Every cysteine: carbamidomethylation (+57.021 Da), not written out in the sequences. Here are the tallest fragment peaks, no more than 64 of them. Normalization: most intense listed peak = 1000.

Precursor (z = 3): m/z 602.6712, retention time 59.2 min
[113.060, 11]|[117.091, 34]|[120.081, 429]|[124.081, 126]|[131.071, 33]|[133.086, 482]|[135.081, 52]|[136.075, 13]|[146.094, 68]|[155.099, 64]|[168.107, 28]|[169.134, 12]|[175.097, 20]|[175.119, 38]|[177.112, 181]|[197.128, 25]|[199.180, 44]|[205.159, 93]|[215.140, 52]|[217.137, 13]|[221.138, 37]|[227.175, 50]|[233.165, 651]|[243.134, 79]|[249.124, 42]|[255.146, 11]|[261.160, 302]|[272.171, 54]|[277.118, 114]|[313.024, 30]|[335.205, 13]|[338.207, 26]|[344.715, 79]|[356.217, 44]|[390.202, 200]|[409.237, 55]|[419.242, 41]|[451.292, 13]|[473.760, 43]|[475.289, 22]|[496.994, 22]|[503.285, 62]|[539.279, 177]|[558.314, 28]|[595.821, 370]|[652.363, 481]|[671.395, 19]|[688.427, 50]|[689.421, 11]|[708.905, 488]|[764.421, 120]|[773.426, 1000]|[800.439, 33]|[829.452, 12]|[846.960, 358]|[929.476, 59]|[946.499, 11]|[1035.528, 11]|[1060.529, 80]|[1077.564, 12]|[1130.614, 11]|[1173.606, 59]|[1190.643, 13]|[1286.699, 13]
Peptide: LFELILMEEIRFPR
P(correct): 99%
Error: +0.4 ppm
Intensity explained: 80%
Order taken from the database: I10-R11
Interpreted peaks:
175.119: y1
272.171: y2
419.242: y3
688.427: y5
344.715: y5^2
409.237: y6^2
473.760: y7^2
539.279: y8^2
1190.643: y9
595.821: y9^2
652.363: y10^2
708.905: y11^2
773.426: y12^2
846.960: y13^2
261.160: b2
390.202: b3
503.285: b4
255.146: y2-17
558.314: y4-17
671.395: y5-17
800.439: y6-17
929.476: y7-17
1060.529: y8-17
1173.606: y9-17
1286.699: y10-17
764.421: y12-18^2
233.165: a2
475.289: a4
199.180: int LI-28
215.140: int EL-28
227.175: int LI
243.134: int EL
249.124: int FE-28
277.118: int FE
338.207: int ELI-18
356.217: int ELI
120.081: imm. F

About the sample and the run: Organism(s): Homo sapiens. Enzyme used for proteolysis: trypsin. The peptide ions were fragmented by HCD.